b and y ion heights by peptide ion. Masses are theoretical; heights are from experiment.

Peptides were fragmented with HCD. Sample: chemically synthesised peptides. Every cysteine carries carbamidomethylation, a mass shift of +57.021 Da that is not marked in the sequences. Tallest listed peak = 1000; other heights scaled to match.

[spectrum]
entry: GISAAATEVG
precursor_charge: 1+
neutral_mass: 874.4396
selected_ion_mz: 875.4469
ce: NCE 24
pic 400.219 intensité 180 = b5+
pic 405.198 intensité 60 = y4+
pic 471.256 intensité 420 = b6+
pic 476.235 intensité 100 = y5+
pic 547.272 intensité 60 = y6+
pic 572.304 intensité 360 = b7+
pic 701.346 intensité 670 = b8+
pic 705.341 intensité 70 = y8+
pic 800.415 intensité 1000 = b9+

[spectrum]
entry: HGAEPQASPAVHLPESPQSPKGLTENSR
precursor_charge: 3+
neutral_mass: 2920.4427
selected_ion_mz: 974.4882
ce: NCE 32
pic 175.119 intensité 27 = y1+
pic 195.088 intensité 293 = b2+
pic 262.151 intensité 27 = y2+
pic 266.125 intensité 187 = b3+
pic 346.162 intensité 13 = b7++
pic 376.194 intensité 80 = y3+
pic 395.167 intensité 693 = b4+
pic 438.204 intensité 13 = b9++
pic 452.746 intensité 13 = y8++
pic 473.723 intensité 80 = b10++
pic 501.272 intensité 13 = y9++
pic 505.237 intensité 27 = y4+
pic 523.257 intensité 40 = b11++
pic 544.788 intensité 27 = y10++
pic 591.786 intensité 1000 = b12++
pic 606.284 intensité 53 = y5+
pic 608.818 intensité 13 = y11++
pic 620.279 intensité 53 = b6+
pic 648.328 intensité 320 = b13++
pic 657.344 intensité 200 = y12++
pic 691.316 intensité 93 = b7+
pic 700.860 intensité 213 = y13++
pic 761.376 intensité 80 = b15++
pic 776.390 intensité 93 = y7+
pic 778.348 intensité 200 = b8+
pic 804.892 intensité 120 = b16++
pic 813.908 intensité 680 = y15++
pic 870.450 intensité 173 = y16++
pic 904.485 intensité 27 = y8+
pic 917.448 intensité 53 = b18++
pic 938.979 intensité 107 = y17++
pic 946.438 intensité 173 = b10+
pic 960.964 intensité 40 = b19++
pic 988.513 intensité 40 = y18++
pic 1001.537 intensité 267 = y9+
pic 1045.506 intensité 640 = b11+
pic 1072.558 intensité 147 = y20++
pic 1088.569 intensité 133 = y10+
pic 1116.074 intensité 67 = y21++
pic 1151.593 intensité 67 = y22++
pic 1158.590 intensité 40 = b23++
pic 1182.565 intensité 147 = b12+
pic 1215.622 intensité 27 = y23++
pic 1216.628 intensité 27 = y11+
pic 1264.149 intensité 387 = y24++
pic 1295.649 intensité 200 = b13+
pic 1313.681 intensité 280 = y12+
pic 1328.670 intensité 53 = y25++
pic 1364.188 intensité 80 = y26++
pic 1400.713 intensité 133 = y13+
pic 1521.745 intensité 27 = b15+
pic 1529.755 intensité 40 = y14+
pic 1608.776 intensité 53 = b16+
pic 1626.808 intensité 773 = y15+
pic 1739.892 intensité 67 = y16+
pic 1876.951 intensité 40 = y17+

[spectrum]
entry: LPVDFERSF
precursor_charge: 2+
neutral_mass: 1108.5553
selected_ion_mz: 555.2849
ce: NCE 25
pic 166.086 intensité 40 = y1+
pic 211.144 intensité 120 = b2+
pic 253.118 intensité 10 = y2+
pic 310.213 intensité 40 = b3+
pic 409.219 intensité 20 = y3+
pic 425.239 intensité 30 = b4+
pic 450.217 intensité 20 = y7++
pic 472.745 intensité 20 = b8++
pic 498.743 intensité 1000 = y8++
pic 538.262 intensité 30 = y4+
pic 685.330 intensité 90 = y5+
pic 800.357 intensité 300 = y6+
pic 899.426 intensité 280 = y7+
pic 996.479 intensité 150 = y8+

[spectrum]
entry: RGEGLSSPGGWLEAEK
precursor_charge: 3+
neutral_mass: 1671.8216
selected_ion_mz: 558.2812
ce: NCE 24
pic 147.113 intensité 20 = y1+
pic 300.659 intensité 10 = b6++
pic 347.193 intensité 30 = y3+
pic 388.203 intensité 20 = y6++
pic 400.194 intensité 30 = b4+
pic 421.212 intensité 20 = b9++
pic 449.723 intensité 10 = b10++
pic 476.235 intensité 40 = y4+
pic 493.751 intensité 1000 = y9++
pic 513.278 intensité 90 = b5+
pic 537.267 intensité 110 = y10++
pic 542.762 intensité 20 = b11++
pic 589.319 intensité 90 = y5+
pic 600.310 intensité 120 = b6+
pic 663.826 intensité 10 = b13++
pic 687.342 intensité 480 = b7+
pic 775.398 intensité 40 = y6+
pic 832.420 intensité 50 = y7+
pic 841.416 intensité 20 = b9+
pic 889.441 intensité 130 = y8+
pic 898.438 intensité 40 = b10+
pic 986.494 intensité 180 = y9+

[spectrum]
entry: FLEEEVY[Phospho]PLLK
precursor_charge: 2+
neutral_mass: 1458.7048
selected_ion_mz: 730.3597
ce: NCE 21
pic 147.113 intensité 180 = y1+
pic 260.197 intensité 60 = y2+
pic 261.160 intensité 890 = b2+
pic 390.202 intensité 560 = b3+
pic 470.334 intensité 390 = y4+
pic 471.241 intensité 50 = y7++
pic 519.245 intensité 440 = b4+
pic 600.283 intensité 980 = y9++
pic 648.288 intensité 370 = b5+
pic 656.825 intensité 330 = y10++
pic 713.363 intensité 1000 = y5+
pic 747.356 intensité 310 = b6+
pic 812.432 intensité 850 = y6+
pic 941.474 intensité 470 = y7+
pic 990.386 intensité 250 = b7+
pic 1070.517 intensité 820 = y8+
pic 1199.560 intensité 990 = y9+
pic 1313.606 intensité 70 = b10+

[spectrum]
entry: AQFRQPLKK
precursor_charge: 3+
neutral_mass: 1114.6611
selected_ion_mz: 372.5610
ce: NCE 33
pic 147.113 intensité 1000 = y1+
pic 200.103 intensité 410 = b2+
pic 243.176 intensité 50 = y4++
pic 275.208 intensité 640 = y2+
pic 385.256 intensité 100 = y6++
pic 388.292 intensité 140 = y3+
pic 458.790 intensité 600 = y7++
pic 485.345 intensité 330 = y4+
pic 503.272 intensité 160 = b4+
pic 522.819 intensité 140 = y8++
pic 631.331 intensité 140 = b5+
pic 916.573 intensité 70 = y7+

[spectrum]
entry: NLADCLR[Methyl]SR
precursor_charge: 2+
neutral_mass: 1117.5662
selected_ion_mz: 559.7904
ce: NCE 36
pic 175.119 intensité 110 = y1+
pic 228.134 intensité 270 = b2+
pic 262.151 intensité 100 = y2+
pic 299.171 intensité 60 = b3+
pic 353.195 intensité 1000 = y5++
pic 410.708 intensité 70 = y6++
pic 414.198 intensité 20 = b4+
pic 432.268 intensité 10 = y3+
pic 446.227 intensité 100 = y7++
pic 502.769 intensité 130 = y8++
pic 705.382 intensité 40 = y5+
pic 820.409 intensité 50 = y6+
pic 857.430 intensité 50 = b7+
pic 891.447 intensité 80 = y7+
pic 944.462 intensité 50 = b8+

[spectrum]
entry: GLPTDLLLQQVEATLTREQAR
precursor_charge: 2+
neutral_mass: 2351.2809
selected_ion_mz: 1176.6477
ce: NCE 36
pic 171.113 intensité 74 = b2+
pic 175.119 intensité 222 = y1+
pic 268.166 intensité 185 = b3+
pic 374.215 intensité 111 = y3+
pic 484.240 intensité 37 = b5+
pic 503.257 intensité 74 = y4+
pic 597.324 intensité 148 = b6+
pic 710.408 intensité 185 = b7+
pic 760.406 intensité 37 = y6+
pic 765.405 intensité 74 = y13++
pic 821.947 intensité 111 = y14++
pic 873.490 intensité 37 = y7+
pic 878.489 intensité 37 = y15++
pic 935.031 intensité 1000 = y16++
pic 1045.575 intensité 111 = y9+
pic 1091.595 intensité 296 = y19++
pic 1174.617 intensité 37 = y10+
pic 1273.686 intensité 37 = y11+
pic 1529.803 intensité 74 = y13+
pic 1642.887 intensité 74 = y14+

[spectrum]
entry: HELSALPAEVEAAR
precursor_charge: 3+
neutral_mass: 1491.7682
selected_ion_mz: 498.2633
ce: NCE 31
pic 175.119 intensité 200 = y1+
pic 246.156 intensité 60 = y2+
pic 267.109 intensité 160 = b2+
pic 317.193 intensité 200 = y3+
pic 337.677 intensité 20 = y6++
pic 374.703 intensité 80 = b7++
pic 380.193 intensité 100 = b3+
pic 410.222 intensité 20 = b8++
pic 421.722 intensité 900 = y8++
pic 446.236 intensité 440 = y4+
pic 467.225 intensité 50 = b4+
pic 538.262 intensité 670 = b5+
pic 545.304 intensité 510 = y5+
pic 651.346 intensité 1000 = b6+
pic 674.347 intensité 600 = y6+
pic 745.384 intensité 500 = y7+
pic 819.436 intensité 80 = b8+
pic 842.437 intensité 540 = y8+
pic 948.479 intensité 80 = b9+